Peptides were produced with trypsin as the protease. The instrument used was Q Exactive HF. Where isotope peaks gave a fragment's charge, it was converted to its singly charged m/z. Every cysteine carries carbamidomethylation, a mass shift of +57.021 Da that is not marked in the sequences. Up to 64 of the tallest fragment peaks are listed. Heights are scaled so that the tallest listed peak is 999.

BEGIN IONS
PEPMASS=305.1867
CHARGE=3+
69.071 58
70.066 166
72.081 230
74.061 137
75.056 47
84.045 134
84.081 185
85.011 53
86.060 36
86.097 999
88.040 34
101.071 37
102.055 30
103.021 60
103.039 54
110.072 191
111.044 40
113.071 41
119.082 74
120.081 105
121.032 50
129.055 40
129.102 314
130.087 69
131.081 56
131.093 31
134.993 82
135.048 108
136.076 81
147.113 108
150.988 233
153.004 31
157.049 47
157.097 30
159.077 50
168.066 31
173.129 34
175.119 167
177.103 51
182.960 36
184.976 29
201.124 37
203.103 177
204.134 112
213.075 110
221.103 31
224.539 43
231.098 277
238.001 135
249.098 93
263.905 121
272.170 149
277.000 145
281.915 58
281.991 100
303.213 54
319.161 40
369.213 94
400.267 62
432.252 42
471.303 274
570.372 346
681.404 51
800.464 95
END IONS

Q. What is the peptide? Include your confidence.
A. ITEVAKPR (prob. 0.99)

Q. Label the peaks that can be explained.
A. 86.097 is immonium L/I; 570.372 is y5+; 471.303 is y4+; 72.081 is immonium V; 84.081 is immonium K-NH3; 175.119 is y1+; 70.066 is immonium P; 272.170 is y2+; 74.061 is immonium T; 84.045 is immonium E-H2O; 800.464 is y7+; 400.267 is y3+; 681.404 is y6-H2O+; 102.055 is immonium E